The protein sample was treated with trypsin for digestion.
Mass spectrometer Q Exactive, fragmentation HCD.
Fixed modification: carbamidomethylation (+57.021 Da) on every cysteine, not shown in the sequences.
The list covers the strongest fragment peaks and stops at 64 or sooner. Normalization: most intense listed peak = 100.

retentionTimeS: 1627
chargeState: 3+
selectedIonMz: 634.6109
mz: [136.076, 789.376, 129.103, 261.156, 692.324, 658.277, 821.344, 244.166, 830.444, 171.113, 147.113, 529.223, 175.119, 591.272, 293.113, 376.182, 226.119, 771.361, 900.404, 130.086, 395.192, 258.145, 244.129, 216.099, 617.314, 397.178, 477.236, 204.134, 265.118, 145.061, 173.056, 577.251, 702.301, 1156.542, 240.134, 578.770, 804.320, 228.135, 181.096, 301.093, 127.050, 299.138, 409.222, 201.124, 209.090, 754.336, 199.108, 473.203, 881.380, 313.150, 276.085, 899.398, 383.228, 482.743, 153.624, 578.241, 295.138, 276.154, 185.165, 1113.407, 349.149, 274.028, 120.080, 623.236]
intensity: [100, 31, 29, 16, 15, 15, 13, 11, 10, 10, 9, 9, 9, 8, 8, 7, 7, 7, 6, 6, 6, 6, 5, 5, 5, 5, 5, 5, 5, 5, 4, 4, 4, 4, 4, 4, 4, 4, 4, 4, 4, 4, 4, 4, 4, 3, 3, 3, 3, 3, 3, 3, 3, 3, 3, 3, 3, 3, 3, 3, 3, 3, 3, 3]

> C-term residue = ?
Residue: lysine (K).

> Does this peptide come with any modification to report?
Reportable modification: yes; deamidation on N3.

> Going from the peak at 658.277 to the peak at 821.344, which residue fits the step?
The observed gap, 163.067, agrees with the residue mass of tyrosine (Y), 163.063.

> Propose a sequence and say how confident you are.
DGN[Deamidated]GKNAYYEPTNTDNK [fairly high] / DGNGKN[Deamidated]AYYEPTNTDNK [very low]
The fragments leave the site open.

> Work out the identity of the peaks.
* 147.113 = y1
* 261.156 = y2
* 376.182 = y3
* 477.236 = y4
* 591.272 = y5
* 692.324 = y6
* 789.376 = y7
* 395.192 = y7^2
* 173.056 = b2
* 473.203 = b5
* 658.277 = b7
* 821.344 = b8
* 129.103 = y1-H2O
* 130.086 = y1-NH3
* 244.129 = y2-NH3
* 771.361 = y7-H2O
* 900.404 = y8-H2O
* 804.320 = b8-NH3
* 145.061 = a2
* 171.113 = int PT-CO
* 181.096 = int PT-H2O
* 199.108 = int PT
* 216.099 = int TN
* 265.118 = int YE-CO
* 293.113 = int YE
* 313.150 = int PTN
* 349.149 = int NAY
* 529.223 = int PTNTD
* 136.076 = imm(Y)

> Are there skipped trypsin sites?
1, located after K5.

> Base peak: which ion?
The signal at m/z 136.076 is annotated imm(Y): the immonium ion of tyrosine.

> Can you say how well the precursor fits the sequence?
The calculated m/z equals 634.6098; accordingly, the error equals +1.8 ppm.

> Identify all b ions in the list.
b2, b5, b7 and b8.